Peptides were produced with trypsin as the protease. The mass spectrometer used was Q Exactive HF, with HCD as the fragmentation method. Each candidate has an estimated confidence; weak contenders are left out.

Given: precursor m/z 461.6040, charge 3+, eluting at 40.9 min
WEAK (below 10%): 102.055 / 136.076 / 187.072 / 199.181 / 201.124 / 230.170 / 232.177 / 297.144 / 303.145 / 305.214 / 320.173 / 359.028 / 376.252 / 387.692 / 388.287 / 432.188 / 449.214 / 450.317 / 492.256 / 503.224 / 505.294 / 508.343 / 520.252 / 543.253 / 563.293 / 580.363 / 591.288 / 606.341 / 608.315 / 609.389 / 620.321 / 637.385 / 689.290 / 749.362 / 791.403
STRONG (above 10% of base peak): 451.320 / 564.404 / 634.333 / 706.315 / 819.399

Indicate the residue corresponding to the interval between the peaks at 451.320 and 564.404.
The spacing comes out at 113.084. That corresponds to leucine or isoleucine (L/I), residue mass 113.084.

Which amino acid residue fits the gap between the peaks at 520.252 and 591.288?
The distance between the peaks is 71.036, which fits the residue mass of alanine (A), 71.037.

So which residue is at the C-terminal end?
The residue is lysine (K).

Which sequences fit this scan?
YREAADLIK[TMTpro]
Estimated confidence: secure, 99%
Lower-ranked matches: none

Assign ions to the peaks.
451.320 (y1 +K[TMTpro]) | 564.404 (y2 +I) | 320.173 (b2 +YR) | 449.214 (b3 +E) | 520.252 (b4 +A) | 591.288 (b5 +A) | 706.315 (b6 +D) | 819.399 (b7 +L) | 303.145 (b2-NH3) | 432.188 (b3-NH3) | 503.224 (b4-NH3) | 689.290 (b6-NH3) | 492.256 (a4) | 563.293 (a5) | 791.403 (a7) | 187.072 (AD internal) | 102.055 (E immonium) | 136.076 (Y immonium) | 305.214 (tag ion)

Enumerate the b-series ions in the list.
b2, b3, b4, b5, b6 and b7.

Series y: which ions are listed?
y1 and y2.